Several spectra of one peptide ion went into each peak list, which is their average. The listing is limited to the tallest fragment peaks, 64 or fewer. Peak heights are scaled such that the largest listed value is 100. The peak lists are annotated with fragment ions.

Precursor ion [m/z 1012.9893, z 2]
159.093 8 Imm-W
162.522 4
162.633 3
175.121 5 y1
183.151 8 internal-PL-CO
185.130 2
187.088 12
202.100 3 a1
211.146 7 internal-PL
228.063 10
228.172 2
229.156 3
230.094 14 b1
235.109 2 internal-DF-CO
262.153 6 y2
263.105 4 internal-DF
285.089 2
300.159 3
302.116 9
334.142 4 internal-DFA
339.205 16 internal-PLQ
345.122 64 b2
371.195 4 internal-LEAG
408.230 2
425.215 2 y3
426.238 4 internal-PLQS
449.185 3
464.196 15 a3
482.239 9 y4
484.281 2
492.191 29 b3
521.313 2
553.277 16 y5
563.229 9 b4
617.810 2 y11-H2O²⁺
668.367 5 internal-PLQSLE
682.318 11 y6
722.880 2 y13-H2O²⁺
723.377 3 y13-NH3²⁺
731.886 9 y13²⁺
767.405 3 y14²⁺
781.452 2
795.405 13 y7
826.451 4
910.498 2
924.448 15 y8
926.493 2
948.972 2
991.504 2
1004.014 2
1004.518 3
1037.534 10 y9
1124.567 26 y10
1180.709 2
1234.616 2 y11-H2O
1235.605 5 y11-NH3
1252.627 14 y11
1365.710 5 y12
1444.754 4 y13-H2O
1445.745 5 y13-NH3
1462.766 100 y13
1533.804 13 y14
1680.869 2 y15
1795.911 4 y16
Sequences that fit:
1. [+43.0058]-WDFAPLQSLELEAGYSR (0.99)
Calculated monoisotopic mass: 2023.9640 Da

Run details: Species: Escherichia coli. Ion dissociation was performed by HCD.